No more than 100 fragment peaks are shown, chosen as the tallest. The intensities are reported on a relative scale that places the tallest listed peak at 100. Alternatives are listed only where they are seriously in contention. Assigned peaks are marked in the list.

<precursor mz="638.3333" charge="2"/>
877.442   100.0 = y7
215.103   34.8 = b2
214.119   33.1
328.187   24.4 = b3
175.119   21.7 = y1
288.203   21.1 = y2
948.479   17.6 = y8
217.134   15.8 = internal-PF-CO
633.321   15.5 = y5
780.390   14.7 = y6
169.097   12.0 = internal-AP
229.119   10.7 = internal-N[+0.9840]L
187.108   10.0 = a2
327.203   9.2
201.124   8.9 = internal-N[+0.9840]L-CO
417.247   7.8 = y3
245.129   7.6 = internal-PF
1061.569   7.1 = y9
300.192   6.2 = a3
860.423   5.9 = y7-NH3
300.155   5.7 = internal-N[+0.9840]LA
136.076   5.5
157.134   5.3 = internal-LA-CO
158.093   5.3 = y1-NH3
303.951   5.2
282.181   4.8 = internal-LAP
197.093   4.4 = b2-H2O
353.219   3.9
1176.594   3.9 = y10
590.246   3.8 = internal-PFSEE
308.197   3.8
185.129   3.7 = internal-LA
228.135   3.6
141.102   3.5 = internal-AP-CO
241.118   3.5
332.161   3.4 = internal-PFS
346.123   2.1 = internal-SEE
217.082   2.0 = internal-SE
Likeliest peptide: VN[+0.9840]LAPFSEELR [firm, 98%]
Chemical formula: C57H90N14O19; Calculated monoisotopic mass: 1274.6507 Da; Precursor error: +1.1 ppm; Share of listed intensity explained: 85%; Species: Equus caballus; Neutral mass: 1274.652 Da; Order taken from the database: S7-E8

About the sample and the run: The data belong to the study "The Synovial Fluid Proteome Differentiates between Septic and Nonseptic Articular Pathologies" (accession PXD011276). The origin of the sample is Equus caballus. The study profiles the equine synovial fluid proteome to find protein markers that separate septic from non-septic joint disease, and osteoarthritis from osteochondrosis. Synovial fluid from clinically diagnosed horses and from healthy abattoir joints was compared by label-free quantitative proteomics. The runs here cover the healthy, osteoarthritis and osteochondrosis groups. The sample: material: synovial fluid; health: osteochondrosis; extract: ProteoMiner low-abundance protein enrichment, on-bead tryptic digest. The digestion used trypsin. The spectra were recorded on Q Exactive.